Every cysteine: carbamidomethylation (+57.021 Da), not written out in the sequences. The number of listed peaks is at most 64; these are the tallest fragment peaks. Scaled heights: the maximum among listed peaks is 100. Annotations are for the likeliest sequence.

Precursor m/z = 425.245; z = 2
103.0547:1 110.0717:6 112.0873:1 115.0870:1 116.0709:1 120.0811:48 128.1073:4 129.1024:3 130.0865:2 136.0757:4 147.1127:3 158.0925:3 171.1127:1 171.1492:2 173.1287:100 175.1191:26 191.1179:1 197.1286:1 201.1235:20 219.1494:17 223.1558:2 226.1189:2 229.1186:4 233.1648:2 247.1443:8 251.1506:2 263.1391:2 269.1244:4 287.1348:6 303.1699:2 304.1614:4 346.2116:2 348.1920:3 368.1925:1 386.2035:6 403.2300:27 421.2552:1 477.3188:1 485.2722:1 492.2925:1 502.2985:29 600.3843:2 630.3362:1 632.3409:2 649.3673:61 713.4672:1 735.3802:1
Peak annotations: 112.0873 R-NH3 immonium | 120.0811 F immonium | 158.0925 y1-NH3 | 173.1287 a2 | 175.1191 y1 | 201.1235 b2 | 219.1494 internal FV-CO | 229.1186 internal VE | 247.1443 internal FV | 287.1348 y2-NH3 | 304.1614 y2 | 346.2116 internal FVV | 348.1920 b3 | 386.2035 y3-NH3 | 403.2300 y3 | 485.2722 y4-NH3 | 502.2985 y4 | 632.3409 y5-NH3 | 649.3673 y5
Peptide: SLFVVER
Probability correct: 99%
PTMs: none
Backbone bonds with an ion: 5 of 6
Source protein: Solute carrier family 2, facilitated glucose transporter member 1 (SLC2A1, P11166)
Position in protein: 324-330

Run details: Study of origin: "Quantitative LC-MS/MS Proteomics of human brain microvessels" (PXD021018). Sample source (organism): Homo sapiens. Experimental condition: material: brain microvessels; extract: tryptic peptides (FASP). Cleaved with trypsin. MS/MS on Q Exactive HF, fragmentation by HCD.